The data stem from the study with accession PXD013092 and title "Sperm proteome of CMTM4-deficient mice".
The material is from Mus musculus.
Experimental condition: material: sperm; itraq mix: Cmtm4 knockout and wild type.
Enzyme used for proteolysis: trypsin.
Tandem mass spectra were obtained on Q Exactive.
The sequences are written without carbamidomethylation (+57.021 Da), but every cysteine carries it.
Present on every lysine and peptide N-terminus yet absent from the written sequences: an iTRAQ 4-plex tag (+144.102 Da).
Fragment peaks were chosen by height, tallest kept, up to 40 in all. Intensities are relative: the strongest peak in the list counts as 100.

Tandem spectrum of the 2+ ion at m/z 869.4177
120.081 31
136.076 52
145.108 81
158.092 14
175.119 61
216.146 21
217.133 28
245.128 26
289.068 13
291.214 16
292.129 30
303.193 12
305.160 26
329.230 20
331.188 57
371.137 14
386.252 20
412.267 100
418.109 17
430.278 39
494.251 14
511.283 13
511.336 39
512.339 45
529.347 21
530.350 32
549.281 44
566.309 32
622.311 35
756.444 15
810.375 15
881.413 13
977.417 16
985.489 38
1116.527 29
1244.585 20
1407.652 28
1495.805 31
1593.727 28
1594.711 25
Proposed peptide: WYQMGAYQPFFR (very strong)
Mods: only the fixed ones; Formula: C82[13C]3H112N19[15N]O18S; Bonds covered: 8 of 11; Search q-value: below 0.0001; Protein: Neutral alpha-glucosidase AB (Ganab, Q8BHN3); Residues: 663-674; Organism: Mus musculus; Order not shown by the fragments: Y7-Q8, P9-F11
Assignments: {"y1": 175.119, "y4": 566.309, "y8": 985.489, "y9": 1116.527, "y10": 1244.585, "y11": 1407.652, "b1": 331.188, "b2": 494.251, "b3": 622.311, "b5": 810.375, "b6": 881.413, "y1-NH3": 158.092, "y2-NH3": 305.160, "y4-NH3": 549.281, "a1": 303.193, "internal PF-CO": 217.133, "internal PF": 245.128, "internal YQ": 292.129, "F immonium": 120.081, "Y immonium": 136.076, "tag ion": 145.108}